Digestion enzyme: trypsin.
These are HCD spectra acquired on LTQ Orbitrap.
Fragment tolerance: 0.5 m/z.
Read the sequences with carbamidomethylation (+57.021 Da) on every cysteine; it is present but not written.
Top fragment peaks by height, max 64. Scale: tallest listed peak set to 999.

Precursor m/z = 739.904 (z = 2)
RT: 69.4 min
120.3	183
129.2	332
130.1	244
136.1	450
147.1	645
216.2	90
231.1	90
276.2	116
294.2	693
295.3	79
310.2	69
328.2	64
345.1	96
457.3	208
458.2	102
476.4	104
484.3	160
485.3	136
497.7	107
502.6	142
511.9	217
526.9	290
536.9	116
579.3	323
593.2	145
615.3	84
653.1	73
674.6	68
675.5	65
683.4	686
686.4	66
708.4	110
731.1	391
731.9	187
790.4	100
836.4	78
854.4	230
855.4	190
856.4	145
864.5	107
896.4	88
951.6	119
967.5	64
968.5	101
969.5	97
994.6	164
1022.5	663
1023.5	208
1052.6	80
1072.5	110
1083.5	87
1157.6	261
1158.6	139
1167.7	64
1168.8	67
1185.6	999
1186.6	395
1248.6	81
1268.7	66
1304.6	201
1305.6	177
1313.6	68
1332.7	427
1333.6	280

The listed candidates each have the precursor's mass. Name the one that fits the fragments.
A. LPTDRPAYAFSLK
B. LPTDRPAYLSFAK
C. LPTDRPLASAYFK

Select C (LPTDRPLASAYFK). How many b and y ions match? 9 for A, 9 for B and 19 for C.

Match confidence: very strong, 99%
Peak annotations: y1 (147.1), y2 (294.2), y3 (457.3), y5 (615.3), y6 (686.4), y8 (896.4), y9 (1052.6), y9++ (526.9), y11 (1268.7), y12++ (683.4), b8 (864.5), b9 (951.6), b9++ (476.4), b10 (1022.5), b10++ (511.9), b11 (1185.6), b12 (1332.7), y1-H2O (129.2), y2-H2O (276.2), y12-H2O++ (674.6), b11-NH3 (1168.8), a8 (836.4), a10 (994.6), a11 (1157.6), precursor-H2O++ (731.1), imm Y (136.1), b10 isotope (1023.5), b11 isotope (1186.6), b12 isotope (1333.6)